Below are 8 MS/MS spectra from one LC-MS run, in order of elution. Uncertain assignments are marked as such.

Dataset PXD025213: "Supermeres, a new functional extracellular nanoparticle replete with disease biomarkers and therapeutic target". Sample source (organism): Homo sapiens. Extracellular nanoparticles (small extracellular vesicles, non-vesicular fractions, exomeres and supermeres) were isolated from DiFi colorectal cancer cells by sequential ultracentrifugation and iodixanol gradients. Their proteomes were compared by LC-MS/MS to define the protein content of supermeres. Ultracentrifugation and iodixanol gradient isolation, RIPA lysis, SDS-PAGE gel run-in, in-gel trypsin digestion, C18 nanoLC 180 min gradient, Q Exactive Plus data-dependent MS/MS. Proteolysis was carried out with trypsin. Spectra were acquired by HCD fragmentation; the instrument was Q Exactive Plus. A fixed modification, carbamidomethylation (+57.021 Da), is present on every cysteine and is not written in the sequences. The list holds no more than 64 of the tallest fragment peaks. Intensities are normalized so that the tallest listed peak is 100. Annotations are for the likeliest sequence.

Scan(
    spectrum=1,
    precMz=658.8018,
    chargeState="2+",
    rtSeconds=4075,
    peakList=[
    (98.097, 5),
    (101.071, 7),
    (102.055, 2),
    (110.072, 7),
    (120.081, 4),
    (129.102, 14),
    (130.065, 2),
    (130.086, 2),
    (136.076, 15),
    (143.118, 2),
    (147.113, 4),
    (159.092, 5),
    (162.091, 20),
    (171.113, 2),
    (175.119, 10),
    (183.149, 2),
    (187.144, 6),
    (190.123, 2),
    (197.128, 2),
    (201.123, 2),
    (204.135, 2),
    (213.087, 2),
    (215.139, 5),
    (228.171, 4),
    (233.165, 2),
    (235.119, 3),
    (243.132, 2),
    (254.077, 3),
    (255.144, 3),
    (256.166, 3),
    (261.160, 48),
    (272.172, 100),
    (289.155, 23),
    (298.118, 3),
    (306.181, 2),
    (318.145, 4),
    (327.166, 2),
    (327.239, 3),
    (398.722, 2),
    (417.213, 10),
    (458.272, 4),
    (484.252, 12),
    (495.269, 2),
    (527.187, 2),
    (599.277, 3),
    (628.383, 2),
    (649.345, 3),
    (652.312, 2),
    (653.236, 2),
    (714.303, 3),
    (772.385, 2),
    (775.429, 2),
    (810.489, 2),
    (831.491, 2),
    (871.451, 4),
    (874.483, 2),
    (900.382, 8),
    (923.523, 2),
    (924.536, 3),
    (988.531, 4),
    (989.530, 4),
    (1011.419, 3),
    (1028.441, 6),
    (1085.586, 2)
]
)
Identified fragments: 175.12 -> y1 | 272.17 -> y2 | 484.25 -> y4 | 599.28 -> y5 | 714.30 -> y6 | 900.38 -> y7 | 1028.44 -> y8 | 289.16 -> b2 | 417.21 -> b3 | 255.14 -> y2-NH3 | 1011.42 -> y8-NH3 | 98.10 -> a1 | 261.16 -> a2 | 213.09 -> DP internal | 101.07 -> immonium Q | 136.08 -> immonium Y | 159.09 -> immonium W
Candidates:
1) [Delta:H(2)C(2)]-VYQWDDPDPR | 85%
2) anything else | 15%

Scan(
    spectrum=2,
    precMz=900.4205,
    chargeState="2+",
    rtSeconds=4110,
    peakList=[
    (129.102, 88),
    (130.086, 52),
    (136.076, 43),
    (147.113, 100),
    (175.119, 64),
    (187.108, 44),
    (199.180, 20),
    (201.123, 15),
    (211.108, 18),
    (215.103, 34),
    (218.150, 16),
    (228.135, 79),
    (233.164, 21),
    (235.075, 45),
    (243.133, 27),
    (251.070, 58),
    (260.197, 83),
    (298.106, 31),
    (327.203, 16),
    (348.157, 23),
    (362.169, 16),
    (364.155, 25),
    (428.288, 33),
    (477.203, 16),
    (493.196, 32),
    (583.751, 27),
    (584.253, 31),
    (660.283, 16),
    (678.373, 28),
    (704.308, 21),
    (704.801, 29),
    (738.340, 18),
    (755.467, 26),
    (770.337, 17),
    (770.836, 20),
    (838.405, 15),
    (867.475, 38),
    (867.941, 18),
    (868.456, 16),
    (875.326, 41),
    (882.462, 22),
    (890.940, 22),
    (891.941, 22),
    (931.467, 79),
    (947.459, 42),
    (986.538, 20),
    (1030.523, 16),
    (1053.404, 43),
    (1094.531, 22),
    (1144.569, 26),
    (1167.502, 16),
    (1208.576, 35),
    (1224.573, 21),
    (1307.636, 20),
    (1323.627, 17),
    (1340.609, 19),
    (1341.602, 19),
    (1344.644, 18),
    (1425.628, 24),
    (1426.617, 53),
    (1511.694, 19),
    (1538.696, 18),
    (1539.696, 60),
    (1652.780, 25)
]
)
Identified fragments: 175.12 -> y1 | 931.47 -> y8 | 1094.53 -> y9 | 1208.58 -> y10 | 1307.64 -> y11 | 251.07 -> b2 | 364.16 -> b3 | 493.20 -> b4 | 867.48 -> y8-CH4SO | 1144.57 -> y10-CH4SO | 136.08 -> immonium Y
Candidates:
1) SM[Dioxidation]LEVNYPM[Oxidation]ENGIVR | 85%
2) anything else | 15%

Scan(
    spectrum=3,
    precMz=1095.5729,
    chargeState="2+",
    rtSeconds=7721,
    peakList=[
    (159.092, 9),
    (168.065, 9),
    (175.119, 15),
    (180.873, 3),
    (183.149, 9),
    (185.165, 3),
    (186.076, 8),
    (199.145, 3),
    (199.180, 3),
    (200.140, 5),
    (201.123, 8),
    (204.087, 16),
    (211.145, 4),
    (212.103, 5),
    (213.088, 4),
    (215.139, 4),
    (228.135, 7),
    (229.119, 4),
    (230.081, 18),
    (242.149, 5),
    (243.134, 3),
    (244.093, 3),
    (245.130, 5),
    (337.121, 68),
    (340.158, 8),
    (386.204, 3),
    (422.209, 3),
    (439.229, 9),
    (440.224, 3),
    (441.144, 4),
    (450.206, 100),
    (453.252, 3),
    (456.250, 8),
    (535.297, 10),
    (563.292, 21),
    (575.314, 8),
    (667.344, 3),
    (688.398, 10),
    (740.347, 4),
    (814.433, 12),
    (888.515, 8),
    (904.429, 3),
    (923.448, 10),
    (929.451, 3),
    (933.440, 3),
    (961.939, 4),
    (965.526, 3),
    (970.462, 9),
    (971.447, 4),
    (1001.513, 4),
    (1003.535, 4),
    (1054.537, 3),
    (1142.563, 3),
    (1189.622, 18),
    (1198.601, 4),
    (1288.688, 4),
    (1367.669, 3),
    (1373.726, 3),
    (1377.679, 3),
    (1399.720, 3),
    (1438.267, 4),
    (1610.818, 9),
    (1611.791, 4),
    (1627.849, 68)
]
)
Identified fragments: 575.31 -> y5 | 688.40 -> y6 | 888.52 -> y8 | 1003.54 -> y9 | 1189.62 -> y10 | 1288.69 -> y11 | 1627.85 -> y14 | 814.43 -> y14^2+ | 337.12 -> b2 | 450.21 -> b3 | 563.29 -> b4 | 1001.51 -> b8 | 1399.72 -> y12-NH3 | 1610.82 -> y14-NH3 | 386.20 -> b3-CH4SO | 422.21 -> a3 | 535.30 -> a4 | 183.15 -> LP-CO internal | 200.14 -> QV-CO internal | 201.12 -> SI internal | 211.15 -> LP internal | 212.10 -> PN internal | 228.14 -> QV internal | 242.15 -> IQ internal | 439.23 -> PNQV internal | 159.09 -> immonium W
Candidates:
1) [Delta:H(2)C(2)]-YM[Oxidation]LLPNQVWDSIIQQATK | 90%

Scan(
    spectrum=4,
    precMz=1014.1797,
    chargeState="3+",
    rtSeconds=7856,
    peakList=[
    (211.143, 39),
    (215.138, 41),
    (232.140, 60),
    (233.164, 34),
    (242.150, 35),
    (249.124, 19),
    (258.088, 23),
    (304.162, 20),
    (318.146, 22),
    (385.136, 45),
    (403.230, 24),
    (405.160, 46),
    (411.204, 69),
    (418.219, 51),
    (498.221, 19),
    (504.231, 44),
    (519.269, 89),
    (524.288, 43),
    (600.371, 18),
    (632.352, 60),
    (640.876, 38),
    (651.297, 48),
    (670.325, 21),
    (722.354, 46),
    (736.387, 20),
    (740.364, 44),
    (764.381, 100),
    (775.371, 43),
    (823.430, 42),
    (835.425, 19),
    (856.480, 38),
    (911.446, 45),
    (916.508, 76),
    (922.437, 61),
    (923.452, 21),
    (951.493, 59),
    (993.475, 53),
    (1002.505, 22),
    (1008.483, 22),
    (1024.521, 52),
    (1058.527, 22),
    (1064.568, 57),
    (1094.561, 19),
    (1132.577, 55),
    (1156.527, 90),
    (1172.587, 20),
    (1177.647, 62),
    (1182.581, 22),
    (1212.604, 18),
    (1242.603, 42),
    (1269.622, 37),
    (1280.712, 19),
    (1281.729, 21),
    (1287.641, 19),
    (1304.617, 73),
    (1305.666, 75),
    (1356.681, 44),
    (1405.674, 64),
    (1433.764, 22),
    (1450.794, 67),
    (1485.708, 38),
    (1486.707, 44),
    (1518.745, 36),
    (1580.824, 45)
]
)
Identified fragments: 232.14 -> y2 | 418.22 -> y3 | 519.27 -> y4 | 632.35 -> y5 | 916.51 -> y8 | 1132.58 -> y10 | 1304.62 -> y12 | 1405.67 -> y13 | 1518.75 -> y14 | 1008.48 -> y19^2+ | 764.38 -> b6 | 911.45 -> b7 | 1024.52 -> b8 | 233.16 -> a2 | 736.39 -> a6 | 385.14 -> PDGD internal | 405.16 -> PCF internal | 498.22 -> PDGDI internal | 504.23 -> PCFV internal | 651.30 -> PCFVF internal
Candidates:
1) FIPCFVFLPDGDILTGDSEGNILTWGR via the M+1 peak | 90%

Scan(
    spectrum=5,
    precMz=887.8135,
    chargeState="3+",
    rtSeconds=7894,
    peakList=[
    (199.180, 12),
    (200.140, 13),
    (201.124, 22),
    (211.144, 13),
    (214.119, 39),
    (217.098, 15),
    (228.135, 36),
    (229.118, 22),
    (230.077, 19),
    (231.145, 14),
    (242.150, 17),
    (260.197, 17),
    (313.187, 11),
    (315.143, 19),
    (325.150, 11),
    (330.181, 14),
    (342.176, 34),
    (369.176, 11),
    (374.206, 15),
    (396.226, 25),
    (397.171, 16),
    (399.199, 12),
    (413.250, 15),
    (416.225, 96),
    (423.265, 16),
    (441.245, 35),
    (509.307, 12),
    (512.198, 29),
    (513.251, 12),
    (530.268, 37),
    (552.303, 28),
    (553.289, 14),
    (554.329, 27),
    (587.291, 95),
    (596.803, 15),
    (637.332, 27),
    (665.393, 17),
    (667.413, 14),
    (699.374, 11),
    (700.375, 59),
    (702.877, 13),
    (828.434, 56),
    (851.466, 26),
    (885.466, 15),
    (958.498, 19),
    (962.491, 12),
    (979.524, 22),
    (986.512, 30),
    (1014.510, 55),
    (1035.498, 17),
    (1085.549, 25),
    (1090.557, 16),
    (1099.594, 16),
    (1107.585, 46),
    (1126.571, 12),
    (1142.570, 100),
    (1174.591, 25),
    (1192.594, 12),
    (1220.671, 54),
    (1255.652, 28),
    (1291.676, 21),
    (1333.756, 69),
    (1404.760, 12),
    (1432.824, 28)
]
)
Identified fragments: 416.23 -> y4 | 530.27 -> y5 | 587.29 -> y6 | 700.38 -> y7 | 828.43 -> y8 | 1014.51 -> y9 | 1085.55 -> y10 | 1142.57 -> y11 | 1255.65 -> y12 | 851.47 -> y16^2+ | 230.08 -> b2 | 958.50 -> b8 | 553.29 -> b9^2+ | 1192.59 -> b10 | 596.80 -> b10^2+ | 1291.68 -> b11 | 1404.76 -> b12 | 702.88 -> b12^2+ | 399.20 -> y4-NH3 | 342.18 -> y7-NH3^2+ | 325.15 -> b3-H2O | 1174.59 -> b10-H2O | 637.33 -> b11-H2O^2+ | 200.14 -> NL-CO internal | 228.14 -> NL internal | 242.15 -> QL internal | 315.14 -> WQ internal | 374.21 -> PYL internal
Candidates:
1) DNLNKPYLFSVLLGAWQLGNPGSR via the M+2 peak | 99%

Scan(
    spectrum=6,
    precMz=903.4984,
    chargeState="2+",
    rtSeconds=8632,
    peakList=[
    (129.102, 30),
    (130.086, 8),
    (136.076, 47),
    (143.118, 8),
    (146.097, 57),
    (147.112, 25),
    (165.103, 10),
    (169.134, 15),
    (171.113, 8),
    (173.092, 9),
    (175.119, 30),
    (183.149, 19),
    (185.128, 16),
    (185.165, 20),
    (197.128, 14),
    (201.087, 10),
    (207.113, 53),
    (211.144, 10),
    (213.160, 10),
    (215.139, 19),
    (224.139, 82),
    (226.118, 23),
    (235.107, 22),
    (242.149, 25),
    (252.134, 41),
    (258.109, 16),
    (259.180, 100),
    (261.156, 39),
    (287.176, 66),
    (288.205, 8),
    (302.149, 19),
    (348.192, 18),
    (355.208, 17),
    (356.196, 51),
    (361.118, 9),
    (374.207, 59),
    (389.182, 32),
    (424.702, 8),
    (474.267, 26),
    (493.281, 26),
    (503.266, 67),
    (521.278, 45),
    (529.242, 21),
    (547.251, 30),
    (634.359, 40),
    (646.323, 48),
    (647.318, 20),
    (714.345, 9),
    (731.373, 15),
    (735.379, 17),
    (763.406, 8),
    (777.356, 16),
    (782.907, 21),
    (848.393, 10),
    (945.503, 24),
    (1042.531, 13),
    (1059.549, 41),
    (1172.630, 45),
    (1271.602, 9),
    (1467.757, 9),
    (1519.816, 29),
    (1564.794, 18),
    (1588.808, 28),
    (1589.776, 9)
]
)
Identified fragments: 147.11 -> y1 | 261.16 -> y2 | 474.27 -> y4 | 731.37 -> y6 | 945.50 -> y8 | 1059.55 -> y9 | 1172.63 -> y10 | 1519.82 -> y13 | 287.18 -> b2 | 374.21 -> b3 | 521.28 -> b4 | 634.36 -> b5 | 129.10 -> y1-H2O | 130.09 -> y1-NH3 | 714.35 -> y6-NH3 | 1042.53 -> y9-NH3 | 356.20 -> b3-H2O | 503.27 -> b4-H2O | 259.18 -> a2 | 493.28 -> a4 | 197.13 -> TL-H2O internal | 207.11 -> FS-CO internal | 215.14 -> TL internal | 235.11 -> FS internal | 242.15 -> LQ internal | 258.11 -> QE internal | 348.19 -> SFL internal
Candidates:
1) [Delta:H(2)C(2)]-IFSFLLNTLQENVNK | 90%

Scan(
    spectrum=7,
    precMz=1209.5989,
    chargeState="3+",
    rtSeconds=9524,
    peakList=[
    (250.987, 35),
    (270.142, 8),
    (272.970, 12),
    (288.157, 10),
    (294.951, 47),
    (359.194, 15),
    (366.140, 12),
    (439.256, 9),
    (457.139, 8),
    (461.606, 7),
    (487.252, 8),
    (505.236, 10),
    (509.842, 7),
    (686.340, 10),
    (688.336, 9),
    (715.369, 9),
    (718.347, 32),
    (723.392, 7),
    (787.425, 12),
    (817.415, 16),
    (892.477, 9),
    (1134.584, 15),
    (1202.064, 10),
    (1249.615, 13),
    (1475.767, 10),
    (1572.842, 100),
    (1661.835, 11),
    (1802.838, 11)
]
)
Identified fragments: 505.24 -> y4 | 718.35 -> y6 | 817.42 -> y7 | 1134.58 -> y10 | 1249.62 -> y11 | 1475.77 -> y13 | 1572.84 -> y14 | 288.16 -> b3 | 359.19 -> b4 | 487.25 -> b5 | 270.14 -> b3-H2O | 439.26 -> PLLD internal
Candidates:
1) SSLAQPQMM[Oxidation]VVSDVADMFVPLLDGFLVNVNESR via the M+2 peak | 30%
2) SSLAQPQM[Oxidation]MVVSDVADMFVPLLDGFLVNVNESR via the M+2 peak | 30%
3) SSLAQPQMMVVSDVADM[Oxidation]FVPLLDGFLVNVNESR via the M+2 peak | 25%
4) SSLAQPQ[Deamidated]M[Oxidation]MVVSDVADMFVPLLDGFLVNVNESR via the M+1 peak | 5%

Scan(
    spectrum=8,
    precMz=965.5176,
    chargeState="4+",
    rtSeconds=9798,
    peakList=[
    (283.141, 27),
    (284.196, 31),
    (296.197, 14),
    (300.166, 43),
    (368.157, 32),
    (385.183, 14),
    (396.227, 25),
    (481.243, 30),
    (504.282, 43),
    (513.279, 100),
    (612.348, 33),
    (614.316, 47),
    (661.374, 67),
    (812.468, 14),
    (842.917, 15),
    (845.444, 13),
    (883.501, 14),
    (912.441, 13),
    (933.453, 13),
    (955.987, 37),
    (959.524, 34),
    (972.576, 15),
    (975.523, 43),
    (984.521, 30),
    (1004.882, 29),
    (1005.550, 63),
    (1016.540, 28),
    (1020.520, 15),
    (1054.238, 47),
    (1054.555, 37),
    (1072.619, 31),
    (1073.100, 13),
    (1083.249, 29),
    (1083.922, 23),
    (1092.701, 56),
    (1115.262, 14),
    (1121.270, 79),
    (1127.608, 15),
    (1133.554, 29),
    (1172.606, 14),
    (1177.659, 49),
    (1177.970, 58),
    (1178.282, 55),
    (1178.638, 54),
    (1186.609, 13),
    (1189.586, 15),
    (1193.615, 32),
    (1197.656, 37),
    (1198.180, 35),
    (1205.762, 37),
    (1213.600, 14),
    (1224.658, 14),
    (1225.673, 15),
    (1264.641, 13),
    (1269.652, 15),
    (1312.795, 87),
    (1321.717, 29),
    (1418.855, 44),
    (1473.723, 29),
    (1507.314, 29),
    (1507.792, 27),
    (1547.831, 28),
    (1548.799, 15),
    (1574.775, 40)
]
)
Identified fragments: 396.23 -> y7^2+ | 959.52 -> y9 | 1321.72 -> y13 | 661.37 -> y13^2+ | 1072.62 -> y20^2+ | 1197.66 -> y22^2+ | 1507.31 -> y29^2+ | 1054.24 -> y30^3+ | 1083.25 -> y31^3+ | 1121.27 -> y32^3+ | 1177.97 -> y34^3+ | 385.18 -> b5 | 1269.65 -> b25^2+ | 368.16 -> b5-NH3 | 481.24 -> b6-NH3 | 1574.78 -> b32-NH3^2+
Candidates:
1) GGNVGINSFGFGGSN[Deamidated]VHIILRPNTQPPPAPAPHATLPR | 25%
2) GGNVGINSFGFGGSNVHIILRPN[Deamidated]TQPPPAPAPHATLPR | 20%
3) GGNVGIN[Deamidated]SFGFGGSNVHIILRPNTQPPPAPAPHATLPR | 10%
4) GGNVGINSFGFGGSNVHIILRPNTQPPPAPAPHATLPR via the M+1 peak | 5%
5) anything else | 40%